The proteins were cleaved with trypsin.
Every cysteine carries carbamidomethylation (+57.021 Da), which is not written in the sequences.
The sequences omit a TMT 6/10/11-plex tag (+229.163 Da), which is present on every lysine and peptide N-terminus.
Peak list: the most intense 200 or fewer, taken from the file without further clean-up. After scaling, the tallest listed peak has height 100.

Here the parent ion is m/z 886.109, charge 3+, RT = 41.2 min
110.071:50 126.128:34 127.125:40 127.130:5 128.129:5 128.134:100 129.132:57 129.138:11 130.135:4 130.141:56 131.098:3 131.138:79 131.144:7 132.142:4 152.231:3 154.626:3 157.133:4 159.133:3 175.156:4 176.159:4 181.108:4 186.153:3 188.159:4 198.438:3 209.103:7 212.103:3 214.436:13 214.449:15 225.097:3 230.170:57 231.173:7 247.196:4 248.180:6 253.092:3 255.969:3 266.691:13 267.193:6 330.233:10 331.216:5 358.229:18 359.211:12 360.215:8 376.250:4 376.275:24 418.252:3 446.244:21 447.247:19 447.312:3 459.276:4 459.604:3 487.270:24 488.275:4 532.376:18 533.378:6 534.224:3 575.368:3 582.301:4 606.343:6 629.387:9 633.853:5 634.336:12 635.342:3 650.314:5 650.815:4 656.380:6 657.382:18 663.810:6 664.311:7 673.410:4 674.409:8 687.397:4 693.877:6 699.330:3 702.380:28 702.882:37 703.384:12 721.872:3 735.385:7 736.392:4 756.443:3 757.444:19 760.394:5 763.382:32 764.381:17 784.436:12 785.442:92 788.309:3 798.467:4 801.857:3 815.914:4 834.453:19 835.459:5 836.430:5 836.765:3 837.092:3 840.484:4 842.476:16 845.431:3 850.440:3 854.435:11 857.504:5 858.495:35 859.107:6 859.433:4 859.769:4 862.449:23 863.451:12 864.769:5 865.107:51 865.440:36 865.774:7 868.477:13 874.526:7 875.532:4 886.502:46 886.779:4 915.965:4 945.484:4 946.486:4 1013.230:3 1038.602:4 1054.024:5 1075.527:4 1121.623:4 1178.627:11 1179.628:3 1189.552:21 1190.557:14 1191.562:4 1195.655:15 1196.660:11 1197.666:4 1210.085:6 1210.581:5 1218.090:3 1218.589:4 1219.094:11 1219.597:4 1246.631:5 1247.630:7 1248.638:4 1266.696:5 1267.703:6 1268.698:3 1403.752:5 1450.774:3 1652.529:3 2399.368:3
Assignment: QEFEVM[Oxidation]EDHAGTYGLGDRK
How sure: 99%
PTMs: oxidation on M6
Formula: C109[13C]8H180N28[15N]2O38S
Calculated monoisotopic mass: 2655.3005 Da
Matched intensity: 59%
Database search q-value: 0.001
Source protein: Microtubule-associated protein tau (MAPT, P10636)
Location: 6-24
Organism: Homo sapiens
Residues the ladder does not order: M6-D8, G11-Y13, G14-D17
Ions assigned: 128.134: reporter, 131.138: reporter, 129.132: reporter, 230.170: intact tag, 130.141: reporter, 110.071: H immonium, 127.125: reporter, 702.882: y11(2+) M+1, 126.128: reporter, 763.382: b4, 702.380: y11(2+), 487.270: b2, 376.275: y1, 862.449: b5, 1189.552: b8-CH4SO, 834.453: a5, 358.229: b1, 532.376: y2, 764.381: b4 M+1, 1195.655: y9, 1190.557: b8-CH4SO M+1, 266.691: y2(2+), 703.384: y11(2+) M+2, 634.336: b3, 863.451: b5 M+1, 129.138: reporter, 1178.627: y9-NH3, 1196.660: y9 M+1, 330.233: a1, 629.387: y3-H2O, 735.385: a4, 231.173: intact tag M+1, 874.526: y6, 131.144: reporter, 693.877: y11-NH3(2+), 533.378: y2 M+1, 267.193: y2(2+) M+1, 606.343: a3, 1267.703: y10 M+1, 864.769: p-CH4SO(3+), 127.130: reporter, 857.504: y6-NH3, 835.459: a5 M+1, 633.853: y10(2+), 1266.696: y10, 128.129: reporter, 1403.752: y11, 687.397: y4-NH3, 459.276: a2, 1197.666: y9 M+2, 132.142: reporter M+1, 875.532: y6 M+1, 736.392: a4 M+1, 1191.562: b8-CH4SO M+2, 488.275: b2 M+1, 130.135: reporter, 1121.623: y8-NH3, 946.486: b6-CH4SO M+1, 945.484: b6-CH4SO, 1268.698: y10 M+2, 1179.628: y9-NH3 M+1, 801.857: b12-NH3(2+), 635.342: b3 M+1, 845.431: b5-NH3